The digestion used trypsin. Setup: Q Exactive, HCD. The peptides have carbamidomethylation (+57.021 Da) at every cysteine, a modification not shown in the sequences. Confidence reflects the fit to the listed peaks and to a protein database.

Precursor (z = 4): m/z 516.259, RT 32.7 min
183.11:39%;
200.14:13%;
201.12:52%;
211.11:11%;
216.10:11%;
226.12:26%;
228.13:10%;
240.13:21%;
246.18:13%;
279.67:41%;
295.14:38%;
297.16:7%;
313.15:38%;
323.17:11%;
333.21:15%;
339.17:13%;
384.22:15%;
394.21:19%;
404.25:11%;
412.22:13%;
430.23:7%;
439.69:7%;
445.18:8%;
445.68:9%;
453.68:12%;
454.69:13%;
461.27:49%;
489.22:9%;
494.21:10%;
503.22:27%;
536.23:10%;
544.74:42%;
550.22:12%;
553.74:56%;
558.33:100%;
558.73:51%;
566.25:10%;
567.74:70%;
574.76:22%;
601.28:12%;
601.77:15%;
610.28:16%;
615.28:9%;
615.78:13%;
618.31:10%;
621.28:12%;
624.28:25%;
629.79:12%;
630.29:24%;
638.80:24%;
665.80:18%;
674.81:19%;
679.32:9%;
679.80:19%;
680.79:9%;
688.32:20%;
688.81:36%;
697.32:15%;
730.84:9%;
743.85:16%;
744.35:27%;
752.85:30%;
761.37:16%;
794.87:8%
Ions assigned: int(GAS) 216.10; int(PGA) 226.12; y2 246.18; y6^2+ 279.67; int(PGAS) 313.15; y3 333.21; y4 404.25; y5 461.27; y6 558.33; b13-H2O^2+ 743.85; b13-NH3^2+ 744.35; b13^2+ 752.85
Candidate: EVQLQQSGPELEKPGASVK plus a calcium ion in place of two protons (+37.947 Da), site not determined
Posterior probability: 0.40
Close rivals: anything else - 0.60
Observed mass: 2061.007 Da